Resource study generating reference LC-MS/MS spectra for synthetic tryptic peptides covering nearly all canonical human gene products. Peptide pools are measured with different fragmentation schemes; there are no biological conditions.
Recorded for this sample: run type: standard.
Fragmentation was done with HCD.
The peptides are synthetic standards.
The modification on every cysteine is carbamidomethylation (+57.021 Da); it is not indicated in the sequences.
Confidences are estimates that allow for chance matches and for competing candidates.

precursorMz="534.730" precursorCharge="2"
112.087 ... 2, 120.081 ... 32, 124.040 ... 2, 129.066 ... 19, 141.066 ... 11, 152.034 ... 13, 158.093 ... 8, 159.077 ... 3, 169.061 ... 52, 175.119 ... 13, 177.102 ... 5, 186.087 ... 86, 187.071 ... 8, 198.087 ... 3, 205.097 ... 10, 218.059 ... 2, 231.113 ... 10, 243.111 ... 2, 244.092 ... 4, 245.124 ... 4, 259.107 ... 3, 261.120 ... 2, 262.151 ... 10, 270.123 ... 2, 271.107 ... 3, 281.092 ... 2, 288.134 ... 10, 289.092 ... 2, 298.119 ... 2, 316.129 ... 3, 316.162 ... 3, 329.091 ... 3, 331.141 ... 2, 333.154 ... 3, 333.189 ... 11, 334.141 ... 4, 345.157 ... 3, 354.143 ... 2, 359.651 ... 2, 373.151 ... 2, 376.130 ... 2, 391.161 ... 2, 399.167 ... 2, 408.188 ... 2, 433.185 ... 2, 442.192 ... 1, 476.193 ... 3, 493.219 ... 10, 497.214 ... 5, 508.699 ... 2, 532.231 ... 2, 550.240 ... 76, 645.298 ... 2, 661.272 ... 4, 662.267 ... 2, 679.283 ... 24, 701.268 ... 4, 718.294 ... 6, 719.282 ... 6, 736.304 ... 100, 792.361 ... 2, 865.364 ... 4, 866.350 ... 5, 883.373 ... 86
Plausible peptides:
1. GQFGEGCASR	0.99
Mods: only the fixed ones; Elemental formula: C42H65N15O16S; Monoisotopic mass: 1067.4454 Da; Bond coverage: 8 of 9
Labelled peaks:
112.087 ... 2 = Imm-R-17, 120.081 ... 32 = Imm-F, 124.040 ... 2 = ?, 129.066 ... 19 = ?, 141.066 ... 11 = int AS-18, 152.034 ... 13 = ?, 158.093 ... 8 = a2, 159.077 ... 3 = int AS, 169.061 ... 52 = b2-17, 175.119 ... 13 = y1, 177.102 ... 5 = int FG-28, 186.087 ... 86 = b2, 187.071 ... 8 = int GE, 198.087 ... 3 = ?, 205.097 ... 10 = int FG, 218.059 ... 2 = int GC, 231.113 ... 10 = ?, 243.111 ... 2 = ?, 244.092 ... 4 = int GEG, 245.124 ... 4 = y2-17, 259.107 ... 3 = ?, 261.120 ... 2 = ?, 262.151 ... 10 = y2, 270.123 ... 2 = ?, 271.107 ... 3 = ?, 281.092 ... 2 = ?, 288.134 ... 10 = ?, 289.092 ... 2 = ?, 298.119 ... 2 = ?, 316.129 ... 3 = b3-17, 316.162 ... 3 = y3-17, 329.091 ... 3 = ?, 331.141 ... 2 = y6-18^2, 333.154 ... 3 = b3, 333.189 ... 11 = y3, 334.141 ... 4 = int FGE, 345.157 ... 3 = ?, 354.143 ... 2 = ?, 359.651 ... 2 = y7-18^2, 373.151 ... 2 = b4-17, 376.130 ... 2 = int GCAS, 391.161 ... 2 = int FGEG, 399.167 ... 2 = ?, 408.188 ... 2 = ?, 433.185 ... 2 = y8-18^2, 442.192 ... 1 = y8^2, 476.193 ... 3 = y4-17, 493.219 ... 10 = y4, 497.214 ... 5 = y9-18^2, 508.699 ... 2 = ?, 532.231 ... 2 = y5-18, 550.240 ... 76 = y5, 645.298 ... 2 = ?, 661.272 ... 4 = y6-18, 662.267 ... 2 = ?, 679.283 ... 24 = y6, 701.268 ... 4 = ?, 718.294 ... 6 = y7-18, 719.282 ... 6 = y7-17, 736.304 ... 100 = y7, 792.361 ... 2 = ?, 865.364 ... 4 = y8-18, 866.350 ... 5 = y8-17, 883.373 ... 86 = y8